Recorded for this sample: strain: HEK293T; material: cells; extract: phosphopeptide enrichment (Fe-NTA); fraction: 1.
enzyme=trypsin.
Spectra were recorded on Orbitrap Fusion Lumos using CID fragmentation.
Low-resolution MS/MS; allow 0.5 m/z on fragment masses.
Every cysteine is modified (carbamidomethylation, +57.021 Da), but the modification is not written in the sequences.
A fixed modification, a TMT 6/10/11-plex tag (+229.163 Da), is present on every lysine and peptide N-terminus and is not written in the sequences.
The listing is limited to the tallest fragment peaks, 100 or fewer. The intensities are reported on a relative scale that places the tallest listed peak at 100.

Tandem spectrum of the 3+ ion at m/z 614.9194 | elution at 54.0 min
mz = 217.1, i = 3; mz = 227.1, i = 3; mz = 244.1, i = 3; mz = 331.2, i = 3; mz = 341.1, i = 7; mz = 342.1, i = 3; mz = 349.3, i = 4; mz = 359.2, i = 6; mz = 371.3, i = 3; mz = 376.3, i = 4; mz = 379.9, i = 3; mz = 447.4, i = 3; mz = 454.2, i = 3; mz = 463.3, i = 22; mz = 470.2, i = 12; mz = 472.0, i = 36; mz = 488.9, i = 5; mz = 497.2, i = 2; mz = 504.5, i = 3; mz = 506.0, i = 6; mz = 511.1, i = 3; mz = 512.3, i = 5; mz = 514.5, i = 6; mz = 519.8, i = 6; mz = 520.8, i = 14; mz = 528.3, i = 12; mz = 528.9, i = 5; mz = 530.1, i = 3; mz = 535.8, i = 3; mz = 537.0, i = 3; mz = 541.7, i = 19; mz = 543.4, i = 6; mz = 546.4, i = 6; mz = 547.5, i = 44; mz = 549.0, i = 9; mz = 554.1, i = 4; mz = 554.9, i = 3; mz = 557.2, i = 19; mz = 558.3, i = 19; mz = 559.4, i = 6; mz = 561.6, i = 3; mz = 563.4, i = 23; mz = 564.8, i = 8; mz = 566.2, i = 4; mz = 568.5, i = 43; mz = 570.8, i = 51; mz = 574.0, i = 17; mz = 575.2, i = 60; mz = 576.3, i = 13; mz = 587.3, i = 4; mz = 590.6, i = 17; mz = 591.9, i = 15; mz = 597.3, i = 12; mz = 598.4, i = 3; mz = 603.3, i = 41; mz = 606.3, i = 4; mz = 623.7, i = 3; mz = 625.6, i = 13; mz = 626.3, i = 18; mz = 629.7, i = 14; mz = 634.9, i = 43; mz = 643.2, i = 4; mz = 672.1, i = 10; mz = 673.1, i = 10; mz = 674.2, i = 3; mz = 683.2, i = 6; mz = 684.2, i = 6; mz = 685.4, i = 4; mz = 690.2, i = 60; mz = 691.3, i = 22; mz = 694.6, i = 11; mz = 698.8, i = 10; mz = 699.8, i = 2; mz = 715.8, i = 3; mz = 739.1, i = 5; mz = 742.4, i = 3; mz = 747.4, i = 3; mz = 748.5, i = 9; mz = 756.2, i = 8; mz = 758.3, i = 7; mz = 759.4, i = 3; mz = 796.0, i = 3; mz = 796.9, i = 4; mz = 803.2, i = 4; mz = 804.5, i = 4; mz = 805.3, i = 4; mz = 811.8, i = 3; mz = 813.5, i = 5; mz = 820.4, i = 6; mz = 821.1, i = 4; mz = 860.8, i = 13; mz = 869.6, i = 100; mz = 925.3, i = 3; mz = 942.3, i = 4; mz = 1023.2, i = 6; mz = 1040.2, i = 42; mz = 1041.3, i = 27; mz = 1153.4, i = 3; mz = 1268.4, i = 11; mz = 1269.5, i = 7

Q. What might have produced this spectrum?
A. ELNGDS[+79.9663]DLDPENES
Reliability: firm

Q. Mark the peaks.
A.
575.2	y5
690.2	y6
803.2	y7
359.2	b1
643.2	b4
758.3	b5
925.3	b6
463.3	b6^2
1040.2	b7
520.8	b7^2
1153.4	b8
1268.4	b9
634.9	b9^2
869.6	b13^2
557.2	y5-H2O
672.1	y6-H2O
673.1	y6-NH3
454.2	b2-H2O
942.3	b7-H3PO4
528.3	b8-H3PO4^2
625.6	b9-H2O^2
698.8	b11-H3PO4^2
820.4	b13-H3PO4^2
558.3	a3
472.0	b2 or b7-H3PO4^2
576.3	y5 isotope
674.2	y6-NH3 isotope
691.3	y6 isotope
759.4	b5 isotope
1041.3	b7 isotope
1269.5	b9 isotope

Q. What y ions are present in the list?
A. y5, y6 and y7.

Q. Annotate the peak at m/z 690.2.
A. The signal at m/z 690.2 corresponds to y6, namely the last 6 residues (DPENES), charge 1+.

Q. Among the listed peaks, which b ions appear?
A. b1, b4, b5, b6, b7, b8, b9 and b13.